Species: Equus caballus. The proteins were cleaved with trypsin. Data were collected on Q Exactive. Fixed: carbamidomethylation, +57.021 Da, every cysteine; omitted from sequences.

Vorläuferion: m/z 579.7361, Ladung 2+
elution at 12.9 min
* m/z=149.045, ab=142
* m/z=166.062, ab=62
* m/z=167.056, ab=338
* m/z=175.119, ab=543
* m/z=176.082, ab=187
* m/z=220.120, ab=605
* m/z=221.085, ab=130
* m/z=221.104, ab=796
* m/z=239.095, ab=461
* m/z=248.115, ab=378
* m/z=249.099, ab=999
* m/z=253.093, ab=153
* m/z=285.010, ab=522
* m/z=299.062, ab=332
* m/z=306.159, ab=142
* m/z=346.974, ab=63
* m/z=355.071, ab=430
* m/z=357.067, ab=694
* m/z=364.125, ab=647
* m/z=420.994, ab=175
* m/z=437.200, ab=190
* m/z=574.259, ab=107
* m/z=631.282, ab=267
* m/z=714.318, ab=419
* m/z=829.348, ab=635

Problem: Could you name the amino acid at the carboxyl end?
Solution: R (arginine).

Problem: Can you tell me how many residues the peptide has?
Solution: 9 residues in total.

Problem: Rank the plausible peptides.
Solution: QHDM[+15.9949]GHMMR, near certain

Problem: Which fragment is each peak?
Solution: 175.119 (y_1) | 306.159 (y_2) | 437.200 (y_3) | 574.259 (y_4) | 631.282 (y_5) | 714.318 (y_6-CH4SO) | 829.348 (y_7-CH4SO) | 248.115 (b_2-H2O) | 249.099 (b_2-NH3) | 364.125 (b_3-NH3)